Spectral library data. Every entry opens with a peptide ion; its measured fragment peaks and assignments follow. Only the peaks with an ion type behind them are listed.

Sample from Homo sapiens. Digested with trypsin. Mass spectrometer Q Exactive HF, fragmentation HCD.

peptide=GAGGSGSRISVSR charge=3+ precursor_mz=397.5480
129.066 66 b2+
145.061 7 internal GS
158.093 13 a3+
175.119 43 y1+
186.087 10 b3+
201.123 24 internal IS
245.124 17 y2-NH3+
262.152 10 y2+
361.219 6 y3+
431.249 7 y8++
448.251 32 y4+
474.764 13 y9++
503.275 16 y10++
522.780 11 y11-H2O++
531.786 100 y11++
561.336 19 y5+
700.409 7 y6-NH3+
787.440 9 y7-NH3+
844.463 14 y8-NH3+
Probability correct: 0.99

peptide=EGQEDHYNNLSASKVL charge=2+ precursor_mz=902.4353
269.160 27 internal ASK-H2O
287.171 38 internal ASK
297.119 33 b3-H2O+
359.266 100 y3+
374.203 26 internal SASK
604.367 33 y6+
678.251 37 b6-H2O+
696.258 44 b6+
859.326 46 b7+
973.363 25 b8+
1087.407 52 b9+
1182.479 57 b10-H2O+
1183.460 36 b10-NH3+
1200.494 80 b10+
1269.503 57 b11-H2O+
1287.530 40 b11+
1340.555 79 b12-H2O+
1358.560 59 b12+
1427.582 79 b13-H2O+
1445.591 69 b13+
Probability correct: 0.99

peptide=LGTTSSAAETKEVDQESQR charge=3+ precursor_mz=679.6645
171.113 59 b2+
175.119 22 y1+
272.124 31 internal AAE
357.212 25 internal KEV
390.209 32 y3+
647.310 61 y5+
762.337 77 y6+
861.404 66 y7+
883.409 29 y16++
923.423 30 b18-NH3++
990.448 100 y8+
1219.589 54 y10+
1419.673 31 y12+
Probability correct: 0.99